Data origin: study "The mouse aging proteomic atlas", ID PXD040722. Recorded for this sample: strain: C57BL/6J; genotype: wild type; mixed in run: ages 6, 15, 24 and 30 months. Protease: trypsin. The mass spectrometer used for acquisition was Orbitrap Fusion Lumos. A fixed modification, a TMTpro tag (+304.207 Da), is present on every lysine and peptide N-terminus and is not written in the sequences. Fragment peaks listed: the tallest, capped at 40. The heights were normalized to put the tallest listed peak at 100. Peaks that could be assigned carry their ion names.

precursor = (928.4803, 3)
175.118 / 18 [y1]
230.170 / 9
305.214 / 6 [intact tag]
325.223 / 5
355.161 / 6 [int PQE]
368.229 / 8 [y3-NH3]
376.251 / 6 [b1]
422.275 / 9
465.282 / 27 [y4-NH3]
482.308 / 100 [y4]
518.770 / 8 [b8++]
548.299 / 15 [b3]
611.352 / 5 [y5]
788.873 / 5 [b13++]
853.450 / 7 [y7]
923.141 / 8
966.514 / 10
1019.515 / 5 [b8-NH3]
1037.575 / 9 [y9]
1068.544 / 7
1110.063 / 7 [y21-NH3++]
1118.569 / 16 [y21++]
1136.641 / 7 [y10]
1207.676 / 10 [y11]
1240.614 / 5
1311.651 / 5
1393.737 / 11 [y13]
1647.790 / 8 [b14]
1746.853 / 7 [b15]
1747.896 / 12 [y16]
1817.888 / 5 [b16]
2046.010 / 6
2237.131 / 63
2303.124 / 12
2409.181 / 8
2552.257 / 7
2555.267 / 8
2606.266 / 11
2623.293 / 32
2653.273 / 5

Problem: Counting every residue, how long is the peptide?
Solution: 24 amino acid residues.

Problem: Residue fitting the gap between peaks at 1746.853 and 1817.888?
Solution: The two peaks differ by 71.035; this matches alanine (A), residue mass 71.037.

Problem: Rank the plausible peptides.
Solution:
#1 AGDTGSSRPQEGEAVALNQEPPIR [99%]

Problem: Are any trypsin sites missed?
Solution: It has none.

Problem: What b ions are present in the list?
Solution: b1, b3, b8, b13, b14, b15 and b16.